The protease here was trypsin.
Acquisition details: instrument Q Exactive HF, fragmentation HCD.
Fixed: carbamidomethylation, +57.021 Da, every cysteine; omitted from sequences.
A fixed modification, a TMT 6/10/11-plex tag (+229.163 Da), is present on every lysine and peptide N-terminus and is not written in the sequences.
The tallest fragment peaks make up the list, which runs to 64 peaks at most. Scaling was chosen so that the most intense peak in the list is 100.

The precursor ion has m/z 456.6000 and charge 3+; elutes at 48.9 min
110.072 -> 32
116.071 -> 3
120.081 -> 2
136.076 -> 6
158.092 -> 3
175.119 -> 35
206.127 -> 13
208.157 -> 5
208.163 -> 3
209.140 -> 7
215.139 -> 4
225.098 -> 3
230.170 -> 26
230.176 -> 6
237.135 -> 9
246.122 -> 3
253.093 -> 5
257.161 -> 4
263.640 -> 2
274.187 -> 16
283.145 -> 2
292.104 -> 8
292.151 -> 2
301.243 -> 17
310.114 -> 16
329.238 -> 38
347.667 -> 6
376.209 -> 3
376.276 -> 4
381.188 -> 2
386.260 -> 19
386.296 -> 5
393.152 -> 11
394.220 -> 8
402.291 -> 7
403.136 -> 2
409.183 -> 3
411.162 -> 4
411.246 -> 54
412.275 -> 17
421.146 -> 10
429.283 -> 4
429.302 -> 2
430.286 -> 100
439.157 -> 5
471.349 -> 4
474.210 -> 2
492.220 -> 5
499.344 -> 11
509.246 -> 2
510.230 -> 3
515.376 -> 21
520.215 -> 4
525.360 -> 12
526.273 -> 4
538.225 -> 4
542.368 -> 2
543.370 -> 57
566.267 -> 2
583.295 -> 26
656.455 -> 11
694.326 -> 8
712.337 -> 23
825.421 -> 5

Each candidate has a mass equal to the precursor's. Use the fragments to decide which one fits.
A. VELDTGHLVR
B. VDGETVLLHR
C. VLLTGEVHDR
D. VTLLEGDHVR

The answer is D, VTLLEGDHVR. Matched b and y fragment ions: 3 for A, 2 for B, 6 for C and 14 for D.

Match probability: 0.99
Fragment ions:
  110.072 imm. H
  158.092 y1-NH3
  175.119 y1
  206.127 y3++
  209.140 HV-CO internal
  215.139 TL internal
  225.098 DH-CO internal
  230.170 tag ion
  237.135 HV internal
  253.093 DH internal
  257.161 y2-NH3
  263.640 y4++
  274.187 y2
  283.145 y5-H2O++
  292.151 y5++
  301.243 a1
  310.114 GDH internal
  329.238 b1
  347.667 y6-H2O++
  394.220 y3-NH3
  402.291 a2
  409.183 GDHV internal
  411.246 y3
  412.275 b2-H2O
  430.286 b2
  439.157 EGDH internal
  509.246 y4-NH3
  515.376 a3
  525.360 b3-H2O
  526.273 y4
  543.370 b3
  566.267 y5-NH3
  583.295 y5
  656.455 b4
  694.326 y6-H2O
  712.337 y6
  825.421 y7